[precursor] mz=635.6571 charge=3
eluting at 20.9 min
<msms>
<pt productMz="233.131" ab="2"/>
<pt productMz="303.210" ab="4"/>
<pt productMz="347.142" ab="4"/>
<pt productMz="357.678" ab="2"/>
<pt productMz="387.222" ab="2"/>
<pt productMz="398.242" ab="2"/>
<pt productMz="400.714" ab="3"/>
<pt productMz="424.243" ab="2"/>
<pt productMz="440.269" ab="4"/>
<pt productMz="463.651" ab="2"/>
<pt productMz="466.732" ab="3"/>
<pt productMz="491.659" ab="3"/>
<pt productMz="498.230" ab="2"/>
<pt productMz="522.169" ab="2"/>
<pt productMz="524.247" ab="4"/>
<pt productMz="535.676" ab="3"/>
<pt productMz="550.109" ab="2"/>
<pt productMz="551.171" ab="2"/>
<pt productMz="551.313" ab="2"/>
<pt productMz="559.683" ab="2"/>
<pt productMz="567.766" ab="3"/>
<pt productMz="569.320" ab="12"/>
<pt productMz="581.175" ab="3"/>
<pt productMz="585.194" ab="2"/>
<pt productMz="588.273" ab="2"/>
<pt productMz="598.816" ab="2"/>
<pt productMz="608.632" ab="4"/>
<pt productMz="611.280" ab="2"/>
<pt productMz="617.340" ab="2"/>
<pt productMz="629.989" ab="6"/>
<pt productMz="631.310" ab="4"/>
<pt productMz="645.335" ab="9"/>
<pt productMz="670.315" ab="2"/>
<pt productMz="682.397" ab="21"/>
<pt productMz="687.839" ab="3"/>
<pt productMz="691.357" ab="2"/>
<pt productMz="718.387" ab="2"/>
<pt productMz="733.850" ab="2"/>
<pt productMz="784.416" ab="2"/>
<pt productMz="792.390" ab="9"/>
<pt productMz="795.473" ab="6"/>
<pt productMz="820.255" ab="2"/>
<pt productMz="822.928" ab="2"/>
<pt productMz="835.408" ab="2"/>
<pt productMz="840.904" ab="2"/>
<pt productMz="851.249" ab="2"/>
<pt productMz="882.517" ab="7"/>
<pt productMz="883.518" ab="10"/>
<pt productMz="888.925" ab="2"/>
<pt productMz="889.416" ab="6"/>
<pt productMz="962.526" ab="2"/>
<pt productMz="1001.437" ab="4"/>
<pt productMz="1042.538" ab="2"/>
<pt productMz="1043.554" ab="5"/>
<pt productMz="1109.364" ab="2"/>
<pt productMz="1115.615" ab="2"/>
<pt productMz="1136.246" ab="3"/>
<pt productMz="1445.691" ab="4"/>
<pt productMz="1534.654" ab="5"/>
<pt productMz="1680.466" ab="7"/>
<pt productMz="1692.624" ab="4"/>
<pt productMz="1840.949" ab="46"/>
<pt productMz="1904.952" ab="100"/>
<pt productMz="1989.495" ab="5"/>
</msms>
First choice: KAM(ox)LANM(ox)AC(cam)SLIEHKR
Estimated confidence: 99%
Chemical formula: C78H137N25O24S3
Monoisotopic mass: 1903.9430 Da
Bonds covered: 11 of 15
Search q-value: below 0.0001
Protein's organism: Flavobacterium johnsoniae
Neutral mass: 1903.949 Da
Stretches of unproven order: A2-L4, M7-A8, K15-R16
Matched peaks: 303.21 (y2); 398.24 (y6++); 440.27 (y3); 569.32 (y4); 617.34 (a6); 645.34 (b6); 682.40 (y5); 687.84 (y11++); 795.47 (y6); 882.52 (y7); 888.93 (y15++); 1042.54 (y8); 1445.69 (y12)

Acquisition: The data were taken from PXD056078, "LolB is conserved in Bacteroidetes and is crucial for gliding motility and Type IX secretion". The biological material was derived from Flavobacterium johnsoniae. Protein digestion was performed with trypsin. Spectra were acquired on timsTOF Pro.